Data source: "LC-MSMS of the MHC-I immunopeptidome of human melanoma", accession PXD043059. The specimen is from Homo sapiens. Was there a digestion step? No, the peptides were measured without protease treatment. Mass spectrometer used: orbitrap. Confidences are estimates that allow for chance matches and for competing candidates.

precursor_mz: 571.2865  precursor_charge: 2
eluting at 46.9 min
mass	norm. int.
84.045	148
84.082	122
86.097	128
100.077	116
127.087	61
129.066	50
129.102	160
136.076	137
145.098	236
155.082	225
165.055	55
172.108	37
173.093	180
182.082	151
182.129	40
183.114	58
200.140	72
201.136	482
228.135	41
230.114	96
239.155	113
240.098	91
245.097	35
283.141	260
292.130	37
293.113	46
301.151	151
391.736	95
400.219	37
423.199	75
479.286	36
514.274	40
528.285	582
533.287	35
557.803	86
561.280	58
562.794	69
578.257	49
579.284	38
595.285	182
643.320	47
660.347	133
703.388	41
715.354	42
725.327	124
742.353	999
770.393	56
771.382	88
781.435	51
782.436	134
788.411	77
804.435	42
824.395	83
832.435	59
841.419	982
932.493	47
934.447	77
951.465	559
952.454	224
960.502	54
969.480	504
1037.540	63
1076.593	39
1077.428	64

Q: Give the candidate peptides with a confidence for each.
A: ATQVFREQY
Confidence in the match: 99%

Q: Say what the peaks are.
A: E-H2O immonium = 84.045, Y immonium = 136.076, a2 = 145.098, b2-H2O = 155.082, b2 = 173.093, y1 = 182.082, int. QV-CO = 200.140, int. QV = 228.135, int. TQ = 230.114, b3-H2O = 283.141, y2-H2O = 292.130, y2-NH3 = 293.113, b3 = 301.151, b4 = 400.219, int. FREQ = 561.280, y4-NH3 = 578.257, y4 = 595.285, b6 = 703.388, y5-NH3 = 725.327, y5 = 742.353, a7 = 804.435, y6-NH3 = 824.395, b7 = 832.435, y6 = 841.419, a8 = 932.493, y7-H2O = 951.465, y7-NH3 = 952.454, b8 = 960.502, y7 = 969.480

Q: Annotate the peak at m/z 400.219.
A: The ion observed at m/z 400.219 is b4. It represents the first 4 residues (ATQV), charge 1+.

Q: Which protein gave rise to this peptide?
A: Nuclear pore complex protein Nup88 (NUP88, Q99567), residues 568 to 576.

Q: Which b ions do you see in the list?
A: b2, b3, b4, b6, b7 and b8.